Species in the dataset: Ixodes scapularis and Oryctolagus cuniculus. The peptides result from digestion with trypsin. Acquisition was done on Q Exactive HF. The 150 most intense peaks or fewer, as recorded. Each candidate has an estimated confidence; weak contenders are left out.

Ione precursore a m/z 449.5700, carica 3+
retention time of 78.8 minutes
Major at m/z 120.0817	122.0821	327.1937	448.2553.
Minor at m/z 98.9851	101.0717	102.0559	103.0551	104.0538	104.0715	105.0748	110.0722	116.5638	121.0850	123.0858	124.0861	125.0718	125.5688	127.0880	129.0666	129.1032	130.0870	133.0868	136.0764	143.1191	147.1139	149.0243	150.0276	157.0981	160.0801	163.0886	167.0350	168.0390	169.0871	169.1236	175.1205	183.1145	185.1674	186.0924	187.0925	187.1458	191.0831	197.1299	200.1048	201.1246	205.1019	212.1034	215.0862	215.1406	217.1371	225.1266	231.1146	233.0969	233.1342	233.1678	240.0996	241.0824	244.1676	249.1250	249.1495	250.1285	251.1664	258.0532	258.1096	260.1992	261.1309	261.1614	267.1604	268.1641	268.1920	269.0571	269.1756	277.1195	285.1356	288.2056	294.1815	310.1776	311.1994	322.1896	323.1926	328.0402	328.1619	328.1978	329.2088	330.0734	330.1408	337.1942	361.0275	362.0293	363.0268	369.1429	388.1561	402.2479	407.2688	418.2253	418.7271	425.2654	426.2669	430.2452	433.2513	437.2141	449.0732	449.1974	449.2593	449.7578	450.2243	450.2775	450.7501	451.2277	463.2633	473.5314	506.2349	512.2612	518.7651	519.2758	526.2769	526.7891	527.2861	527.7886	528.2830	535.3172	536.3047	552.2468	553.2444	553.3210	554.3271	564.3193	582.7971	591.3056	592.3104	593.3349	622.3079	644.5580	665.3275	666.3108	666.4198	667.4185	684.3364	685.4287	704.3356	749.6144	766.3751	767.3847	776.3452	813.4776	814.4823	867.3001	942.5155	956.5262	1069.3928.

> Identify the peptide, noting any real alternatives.
FEQEFLQHIR, 99%

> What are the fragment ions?
175.1205 y1, 288.2056 y2, 425.2654 y3, 553.3210 y4, 813.4776 y6, 942.5155 y7, 277.1195 b2, 535.3172 y4-H2O, 536.3047 y4-NH3, 526.7891 y8-H2O²⁺, 527.2861 y8-NH3²⁺, 591.3056 y9-H2O²⁺, 388.1561 b3-NH3, 249.1250 a2, 101.0717 imm Q, 102.0559 imm E, 110.0722 imm H, 120.0817 imm F, 121.0850 imm F iso1, 250.1285 a2 iso1, 426.2669 y3 iso1, 527.7886 y8-NH3²⁺ iso1, 554.3271 y4 iso1, 814.4823 y6 iso1